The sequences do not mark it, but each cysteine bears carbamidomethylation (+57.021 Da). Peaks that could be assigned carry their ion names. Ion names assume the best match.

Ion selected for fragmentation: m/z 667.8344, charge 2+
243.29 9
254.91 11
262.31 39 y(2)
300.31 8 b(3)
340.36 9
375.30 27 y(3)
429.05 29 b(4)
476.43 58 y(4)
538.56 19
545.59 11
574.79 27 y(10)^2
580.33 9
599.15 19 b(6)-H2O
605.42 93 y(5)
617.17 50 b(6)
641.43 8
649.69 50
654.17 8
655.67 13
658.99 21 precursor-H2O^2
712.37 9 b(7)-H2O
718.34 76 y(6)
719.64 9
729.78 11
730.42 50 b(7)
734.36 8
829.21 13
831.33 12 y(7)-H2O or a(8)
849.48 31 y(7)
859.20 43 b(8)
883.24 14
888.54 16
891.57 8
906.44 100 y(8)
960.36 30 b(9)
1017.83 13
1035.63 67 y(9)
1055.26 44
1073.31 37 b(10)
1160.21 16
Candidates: {"DALEGMIETLSR": "99%"}
Calculated mass: 1333.6548 Da | Error: -0.4 ppm | Cleavages seen: 9 of 11 | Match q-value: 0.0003 | Measured neutral mass: 1333.654 Da | Residues whose order the peaks leave open: D1-A2, S11-R12

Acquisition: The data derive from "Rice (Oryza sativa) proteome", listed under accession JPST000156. organism=Oryza sativa. Shotgun proteogenomics of undifferentiated cultured rice cells to build a proteome database that maps peptides to the rice genome and finds novel gene features. Tryptic digests were analysed unfractionated or after strong cation exchange or isoelectric focusing fractionation. Conditions of this sample: material: undifferentiated cultured cells; extract: tryptic digest. The proteins had been digested by trypsin. Which instrument? LTQ Orbitrap. MS2 resolution: low (0.5 m/z tolerance).